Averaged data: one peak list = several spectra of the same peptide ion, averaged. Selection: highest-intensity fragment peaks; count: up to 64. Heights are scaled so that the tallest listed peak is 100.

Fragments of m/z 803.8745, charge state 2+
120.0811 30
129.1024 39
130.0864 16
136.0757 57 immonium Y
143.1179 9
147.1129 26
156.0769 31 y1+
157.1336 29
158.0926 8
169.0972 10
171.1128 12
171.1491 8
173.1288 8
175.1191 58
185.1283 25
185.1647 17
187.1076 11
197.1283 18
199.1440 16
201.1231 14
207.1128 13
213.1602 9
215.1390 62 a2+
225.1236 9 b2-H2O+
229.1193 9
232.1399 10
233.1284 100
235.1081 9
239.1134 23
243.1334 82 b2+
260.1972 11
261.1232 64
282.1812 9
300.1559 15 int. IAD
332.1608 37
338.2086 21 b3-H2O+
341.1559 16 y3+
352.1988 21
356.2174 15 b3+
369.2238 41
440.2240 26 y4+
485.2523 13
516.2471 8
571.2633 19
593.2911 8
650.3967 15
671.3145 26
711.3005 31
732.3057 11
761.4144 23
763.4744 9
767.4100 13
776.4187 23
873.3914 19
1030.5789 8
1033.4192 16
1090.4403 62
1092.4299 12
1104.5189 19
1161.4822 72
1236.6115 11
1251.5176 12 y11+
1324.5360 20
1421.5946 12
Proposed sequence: ELIADSVEYM(ox)VNAH, good
Elemental formula: C69H107N17O25S; From protein: Dihydroxy-acid dehydratase (ilvD, P05791); Location: 98-111; Residues whose order the peaks leave open: E1-L2, A4-M10, N12-A13

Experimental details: Origin (species): Escherichia coli. MS2 fragmentation method: HCD.